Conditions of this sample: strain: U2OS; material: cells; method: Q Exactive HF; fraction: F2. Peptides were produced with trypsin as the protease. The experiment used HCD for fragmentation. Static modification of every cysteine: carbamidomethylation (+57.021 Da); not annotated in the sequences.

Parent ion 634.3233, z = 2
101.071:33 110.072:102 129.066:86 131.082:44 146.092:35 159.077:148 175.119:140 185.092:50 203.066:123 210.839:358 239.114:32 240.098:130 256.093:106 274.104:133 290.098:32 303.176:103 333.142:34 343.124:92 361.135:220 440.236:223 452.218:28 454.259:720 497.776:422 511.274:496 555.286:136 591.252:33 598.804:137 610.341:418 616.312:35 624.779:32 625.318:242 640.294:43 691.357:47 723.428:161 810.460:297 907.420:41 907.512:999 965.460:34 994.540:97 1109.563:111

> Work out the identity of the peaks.
101.071: imm(Q)
110.072: imm(H)
131.082: a2
159.077: b2
175.119: y1
185.092: int SP
203.066: int SD
256.093: b3-H2O
274.104: b3
290.098: int SDS
303.176: y2
333.142: a4
343.124: b4-H2O
361.135: b4
440.236: y3
454.259: y8^2
497.776: y9^2
511.274: y4
555.286: y10^2
598.804: y11^2
610.341: y5
625.318: precursor-H2O^2
640.294: b7-H2O
723.428: y6
810.460: y7
907.512: y8
965.460: b10
994.540: y9
1109.563: y10

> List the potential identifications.
ASDSPSLVAHQR
Est. probability: 99%

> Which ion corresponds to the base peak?
The ion at m/z 907.512 is y8, corresponding to the last 8 residues (PSLVAHQR), charge 1+.

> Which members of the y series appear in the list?
y1, y2, y3, y4, y5, y6, y7, y8, y9, y10 and y11.